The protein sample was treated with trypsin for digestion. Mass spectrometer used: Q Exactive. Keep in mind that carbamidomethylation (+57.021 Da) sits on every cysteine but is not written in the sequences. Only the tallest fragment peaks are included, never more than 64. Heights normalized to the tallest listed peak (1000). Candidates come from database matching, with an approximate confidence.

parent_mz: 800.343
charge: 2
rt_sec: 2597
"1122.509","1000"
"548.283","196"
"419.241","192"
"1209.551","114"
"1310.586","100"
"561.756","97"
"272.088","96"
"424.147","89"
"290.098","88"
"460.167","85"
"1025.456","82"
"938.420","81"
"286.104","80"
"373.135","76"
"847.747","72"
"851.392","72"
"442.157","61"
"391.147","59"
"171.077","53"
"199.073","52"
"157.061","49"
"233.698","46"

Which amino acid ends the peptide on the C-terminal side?
Arginine [R].

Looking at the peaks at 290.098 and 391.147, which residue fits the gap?
The residue mass of threonine (T) is 101.048, which matches the gap of 101.049.

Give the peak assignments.
419.24 (y3 +PFR), 548.28 (y4 +E), 851.39 (y7 +TSD), 938.42 (y8 +S), 1025.46 (y9 +S), 1122.51 (y10 +P), 561.76 (y10^2), 1209.55 (y11 +S), 1310.59 (y12 +T), 290.10 (b3 +SSD), 391.15 (b4 +T), 157.06 (b2-H2O), 272.09 (b3-H2O), 373.14 (b4-H2O), 460.17 (b5-H2O)

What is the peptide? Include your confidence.
SSDTSPSSTSDEPFR (0.99)